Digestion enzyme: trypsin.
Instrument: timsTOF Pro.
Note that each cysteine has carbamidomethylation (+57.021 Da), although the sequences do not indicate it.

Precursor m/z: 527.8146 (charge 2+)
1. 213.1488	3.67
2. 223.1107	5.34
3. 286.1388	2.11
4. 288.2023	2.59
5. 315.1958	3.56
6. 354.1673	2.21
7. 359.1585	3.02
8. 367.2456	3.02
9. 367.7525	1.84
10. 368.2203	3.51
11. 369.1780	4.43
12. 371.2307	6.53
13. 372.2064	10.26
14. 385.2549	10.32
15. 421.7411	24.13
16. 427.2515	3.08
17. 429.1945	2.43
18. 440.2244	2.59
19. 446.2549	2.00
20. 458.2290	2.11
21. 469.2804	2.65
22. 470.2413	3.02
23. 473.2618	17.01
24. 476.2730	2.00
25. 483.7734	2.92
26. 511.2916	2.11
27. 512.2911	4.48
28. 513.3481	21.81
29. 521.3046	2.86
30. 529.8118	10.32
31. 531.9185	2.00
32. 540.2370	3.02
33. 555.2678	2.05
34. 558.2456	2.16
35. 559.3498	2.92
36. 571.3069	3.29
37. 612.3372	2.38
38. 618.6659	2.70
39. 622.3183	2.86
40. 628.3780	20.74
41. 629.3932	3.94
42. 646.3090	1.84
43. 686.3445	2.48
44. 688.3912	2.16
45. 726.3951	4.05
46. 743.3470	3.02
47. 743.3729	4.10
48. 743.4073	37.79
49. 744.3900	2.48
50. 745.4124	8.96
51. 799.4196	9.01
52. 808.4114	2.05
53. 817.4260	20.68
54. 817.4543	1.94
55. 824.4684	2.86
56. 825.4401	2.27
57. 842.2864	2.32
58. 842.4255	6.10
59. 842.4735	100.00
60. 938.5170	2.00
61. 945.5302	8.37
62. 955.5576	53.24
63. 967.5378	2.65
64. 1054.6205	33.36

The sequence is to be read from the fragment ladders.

The uncharged mass of the precursor at m/z 527.8146 (2+) is 1053.615 Da.

y fragments, read from the C-terminus, starting with one water and one proton (19.018):
y2 288.2023: +269.1845 = a gap (could be L/I + R, in either order)
y3 385.2549: +97.0526 = P
y4 513.3481: +128.0932 = K
y5 628.3780: +115.0299 = D
y6 743.4073: +115.0293 = D
y7 842.4735: +99.0662 = V
y8 955.5576: +113.0841 = L/I
End of the y ladder to MH+: 99.06 = V

Partial sequence: VLVDDKP<gap 269.1845>. Each L may be isoleucine.

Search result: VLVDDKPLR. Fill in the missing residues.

269.1845 Da is LR, whose residues add up to 269.185.
Whole peptide: calculated 1053.618 Da, measured 1053.615.

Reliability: 99%
Peaks accounted for:
288.20  y2
359.16  DDK internal
367.25  y3-H2O
372.21  y6(2+)
385.25  y3
421.74  y7(2+)
427.25  b4
469.28  y8-H2O(2+)
513.35  y4
628.38  y5
743.41  y6
824.47  y7-H2O
825.44  y7-NH3
842.47  y7
938.52  y8-NH3
955.56  y8
1054.62  precursor